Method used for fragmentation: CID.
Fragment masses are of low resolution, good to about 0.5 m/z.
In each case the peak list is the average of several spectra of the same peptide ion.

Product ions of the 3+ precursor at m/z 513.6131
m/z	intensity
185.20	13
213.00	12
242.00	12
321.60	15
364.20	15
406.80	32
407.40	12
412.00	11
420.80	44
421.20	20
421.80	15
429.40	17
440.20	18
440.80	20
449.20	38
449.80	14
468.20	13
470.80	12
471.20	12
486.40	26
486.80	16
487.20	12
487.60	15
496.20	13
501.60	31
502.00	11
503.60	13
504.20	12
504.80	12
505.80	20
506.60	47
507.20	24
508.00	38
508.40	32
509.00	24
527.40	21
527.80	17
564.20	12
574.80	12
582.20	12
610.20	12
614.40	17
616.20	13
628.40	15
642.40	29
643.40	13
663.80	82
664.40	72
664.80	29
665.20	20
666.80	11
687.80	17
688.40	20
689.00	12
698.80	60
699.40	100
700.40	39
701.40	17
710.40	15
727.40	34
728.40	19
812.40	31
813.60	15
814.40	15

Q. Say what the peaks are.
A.
642.40 → y5
699.40 → y6
812.40 → y7
406.80 → y7++
470.80 → y8++
527.40 → y9++
663.80 → y12++
486.40 → b5
727.40 → b7
420.80 → b8++
449.20 → b9++
506.60 → b10++
185.20 → a2
364.20 → b7++ or y3-NH3
508.00 → p-H2O+++
643.40 → y5 iso1
700.40 → y6 iso1
728.40 → b7 iso1
813.60 → y7 iso1

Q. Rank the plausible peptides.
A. VISSVLQLGNM[+15.9949]SFK
Chance of being right: 99%